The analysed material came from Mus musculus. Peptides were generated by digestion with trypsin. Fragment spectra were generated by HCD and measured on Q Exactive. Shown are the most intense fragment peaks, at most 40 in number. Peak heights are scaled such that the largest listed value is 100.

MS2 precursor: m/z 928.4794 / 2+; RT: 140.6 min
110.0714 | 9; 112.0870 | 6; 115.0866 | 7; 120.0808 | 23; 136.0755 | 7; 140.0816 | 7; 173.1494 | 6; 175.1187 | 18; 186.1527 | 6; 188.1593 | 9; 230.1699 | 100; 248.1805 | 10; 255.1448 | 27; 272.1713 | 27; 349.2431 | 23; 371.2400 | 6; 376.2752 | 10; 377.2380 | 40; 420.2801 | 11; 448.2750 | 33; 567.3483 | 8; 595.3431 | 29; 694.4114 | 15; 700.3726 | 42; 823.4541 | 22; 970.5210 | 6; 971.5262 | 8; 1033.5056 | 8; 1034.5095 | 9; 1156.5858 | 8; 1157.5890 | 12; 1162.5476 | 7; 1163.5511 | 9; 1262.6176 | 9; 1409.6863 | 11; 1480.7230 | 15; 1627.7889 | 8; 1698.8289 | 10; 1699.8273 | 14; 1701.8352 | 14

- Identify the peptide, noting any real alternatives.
  (+229.16)-FAFVEFADQNSVPR - 0.99

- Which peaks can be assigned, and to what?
    112.0870 R-NH3 immonium
  120.0808 F immonium
  175.1187 y1+
  230.1699 tag ion
  255.1448 y2-NH3+
  272.1713 y2+
  349.2431 a1+
  371.2400 y3+
  377.2380 b1+
  420.2801 a2+
  448.2750 b2+
  567.3483 a3+
  595.3431 b3+
  694.4114 b4+
  700.3726 y6+
  823.4541 b5+
  970.5210 b6+
  971.5262 b6+ 13C
  1033.5056 y9+
  1034.5095 y9+ 13C
  1156.5858 b8+
  1162.5476 y10+
  1163.5511 y10+ 13C

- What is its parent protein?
  Splicing regulatory glutamine/lysine-rich protein 1 (Srek1, Q8BZX4), residues 111 to 124.

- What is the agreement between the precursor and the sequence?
  The m/z calculates to 928.4806, so the error is -1.3 ppm.

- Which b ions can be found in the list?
  b1, b2, b3, b4, b5, b6 and b8.

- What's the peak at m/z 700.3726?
  Ion y6+ is the peak at m/z 700.3726: the last 6 residues (QNSVPR), charge 1+.